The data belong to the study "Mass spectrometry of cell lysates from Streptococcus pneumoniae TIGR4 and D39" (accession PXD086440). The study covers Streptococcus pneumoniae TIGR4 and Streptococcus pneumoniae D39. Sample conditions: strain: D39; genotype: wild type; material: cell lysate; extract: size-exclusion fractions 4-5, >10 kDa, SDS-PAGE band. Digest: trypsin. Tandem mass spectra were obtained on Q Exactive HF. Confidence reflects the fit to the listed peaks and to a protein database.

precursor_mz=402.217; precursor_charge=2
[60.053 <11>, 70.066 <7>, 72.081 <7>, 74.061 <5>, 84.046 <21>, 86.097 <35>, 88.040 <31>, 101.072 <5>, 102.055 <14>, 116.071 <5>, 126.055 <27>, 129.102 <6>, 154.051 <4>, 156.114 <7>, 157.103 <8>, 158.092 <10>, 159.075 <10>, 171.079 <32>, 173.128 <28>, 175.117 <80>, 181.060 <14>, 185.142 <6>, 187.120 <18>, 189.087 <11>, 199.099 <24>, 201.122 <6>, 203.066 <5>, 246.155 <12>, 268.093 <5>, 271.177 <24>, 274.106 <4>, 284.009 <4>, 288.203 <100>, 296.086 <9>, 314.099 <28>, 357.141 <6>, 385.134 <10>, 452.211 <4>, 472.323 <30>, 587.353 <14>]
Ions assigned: 175.12 y1 +R | 288.20 y2 +L | 472.32 y4 +AI | 587.35 y5 +D | 158.09 y1-NH3 | 271.18 y2-NH3 | 314.10 b3-H2O | 385.13 b4-H2O | 102.06 a1 | 189.09 a2 | 203.07 int(SD) | 274.11 int(SDA) | 84.05 imm(E-H2O) | 86.10 imm(L/I) | 88.04 imm(D)
Sequence: ESDAILR
Posterior probability: 0.95
Runners-up: none in contention
Mods: none
Elemental formula: C33H58N10O13
Theoretical neutral mass: 802.4185 Da
Explained intensity: 61%
Bonds covered: 4 of 6
Protein match: GMP synthase [glutamine-hydrolyzing] (guaA, Q04JQ8)
Taxon: Streptococcus pneumoniae
Precursor neutral mass: 802.419 Da